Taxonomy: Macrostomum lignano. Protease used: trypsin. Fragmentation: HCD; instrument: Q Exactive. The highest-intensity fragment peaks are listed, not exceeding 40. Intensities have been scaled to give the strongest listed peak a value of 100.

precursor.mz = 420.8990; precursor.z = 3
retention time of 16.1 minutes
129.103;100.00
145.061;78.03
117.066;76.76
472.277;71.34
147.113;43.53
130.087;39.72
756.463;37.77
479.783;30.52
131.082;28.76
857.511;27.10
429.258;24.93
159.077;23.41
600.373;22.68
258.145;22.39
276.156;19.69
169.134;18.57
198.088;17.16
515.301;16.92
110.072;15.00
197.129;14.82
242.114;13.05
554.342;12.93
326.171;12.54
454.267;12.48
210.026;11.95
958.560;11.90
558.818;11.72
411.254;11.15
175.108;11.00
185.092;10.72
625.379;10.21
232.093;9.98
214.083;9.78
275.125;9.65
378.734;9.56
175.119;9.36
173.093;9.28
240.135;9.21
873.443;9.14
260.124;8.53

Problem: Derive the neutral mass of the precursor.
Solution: From (m/z − 1.00728) × 3 we get 1259.675 Da.

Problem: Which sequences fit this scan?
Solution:
1. SGSATTGVKPVEK | almost certain, 99%

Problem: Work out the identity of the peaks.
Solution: 117.07 (a2), 129.10 (y1-H2O), 130.09 (y1-NH3), 131.08 (int. SA-CO), 145.06 (b2), 147.11 (y1), 159.08 (int. SA), 169.13 (int. PV-CO), 173.09 (int. AT), 197.13 (int. PV), 214.08 (b3-H2O), 232.09 (b3), 242.11 (int. SAT-H2O), 258.15 (y2-H2O), 260.12 (int. SAT), 276.16 (y2), 326.17 (int. PVE), 378.73 (y7(2+)), 429.26 (y8(2+)), 454.27 (y4-H2O), 472.28 (y4), 479.78 (y9(2+)), 515.30 (y10(2+)), 558.82 (y11(2+)), 600.37 (y5), 756.46 (y7), 857.51 (y8), 958.56 (y9)